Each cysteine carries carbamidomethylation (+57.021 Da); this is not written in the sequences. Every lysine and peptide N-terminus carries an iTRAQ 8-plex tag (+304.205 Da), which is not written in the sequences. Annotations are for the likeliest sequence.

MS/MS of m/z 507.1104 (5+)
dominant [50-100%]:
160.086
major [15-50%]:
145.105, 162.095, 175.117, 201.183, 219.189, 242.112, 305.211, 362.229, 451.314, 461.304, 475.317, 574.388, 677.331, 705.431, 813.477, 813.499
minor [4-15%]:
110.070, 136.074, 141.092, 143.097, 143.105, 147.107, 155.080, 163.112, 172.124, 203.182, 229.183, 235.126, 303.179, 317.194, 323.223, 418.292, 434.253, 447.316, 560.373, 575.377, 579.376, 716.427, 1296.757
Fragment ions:
- immonium H, 110.070
- PGS internal, 242.112
- cleaved tag, 305.211
- b1, 362.229
- a2, 447.316
- y1, 451.314
- b2, 475.317
- b3, 574.388
- y2, 579.376
- b4, 705.431
- y3, 716.427
- y4, 813.499
ID: GLVMVKPGSIQPHQK [confident]
Calculated monoisotopic mass: 2530.5186 Da; Matched intensity: 38%; Backbone bonds with an ion: 8 of 14; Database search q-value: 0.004; Protein: Elongation factor Tu, mitochondrial (Tufm, Q8BFR5); Position in protein: 337-351; Organism: Mus musculus; Neutral mass: 2530.516 Da

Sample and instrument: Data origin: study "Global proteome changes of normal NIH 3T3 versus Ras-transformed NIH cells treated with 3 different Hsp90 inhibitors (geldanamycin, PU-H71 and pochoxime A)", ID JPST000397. Sample: Mus musculus. Digestion protease: trypsin. Acquisition instrument: TripleTOF 5600.